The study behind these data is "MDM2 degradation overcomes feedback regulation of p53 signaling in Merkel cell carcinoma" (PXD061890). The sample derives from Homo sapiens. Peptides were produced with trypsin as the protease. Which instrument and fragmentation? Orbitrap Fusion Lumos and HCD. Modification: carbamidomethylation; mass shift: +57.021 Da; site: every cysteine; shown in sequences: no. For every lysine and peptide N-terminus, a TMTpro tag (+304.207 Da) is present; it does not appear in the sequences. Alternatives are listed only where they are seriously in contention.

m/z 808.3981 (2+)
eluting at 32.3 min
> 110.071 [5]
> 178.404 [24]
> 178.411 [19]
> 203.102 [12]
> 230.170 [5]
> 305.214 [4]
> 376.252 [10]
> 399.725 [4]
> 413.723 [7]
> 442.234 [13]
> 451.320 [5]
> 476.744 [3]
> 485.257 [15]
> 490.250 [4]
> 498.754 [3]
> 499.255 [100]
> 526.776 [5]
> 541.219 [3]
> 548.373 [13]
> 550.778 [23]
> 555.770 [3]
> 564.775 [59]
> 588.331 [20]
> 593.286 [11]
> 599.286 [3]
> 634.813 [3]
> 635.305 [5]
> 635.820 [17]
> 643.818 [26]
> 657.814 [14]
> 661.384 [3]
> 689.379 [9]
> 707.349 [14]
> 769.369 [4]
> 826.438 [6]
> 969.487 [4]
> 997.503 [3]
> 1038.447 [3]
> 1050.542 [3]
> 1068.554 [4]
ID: APDTHGNMWVPS
Confidence in the match: 99%
Modifications: only the fixed ones; Calculated mass: 1614.7785 Da; Mass error: +1.9 ppm; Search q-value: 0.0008; Protein: Tyrosyl-DNA phosphodiesterase 1 (TDP1, Q9NUW8); Position in protein: 597-608; Taxon: Homo sapiens; Neutral mass: 1614.782 Da; Stretches of unproven order: P2-D3, P11-S12
Assignments: H immonium 110.07; y2 203.10; cleaved tag 305.21; b1 376.25; b6++ 442.23; b7-H2O++ 490.25; b7++ 499.26; b8-H2O++ 555.77; b8++ 564.78; b3 588.33; b9++ 657.81; a4 661.38; b4 689.38; b10++ 707.35; b5 826.44; b7 997.50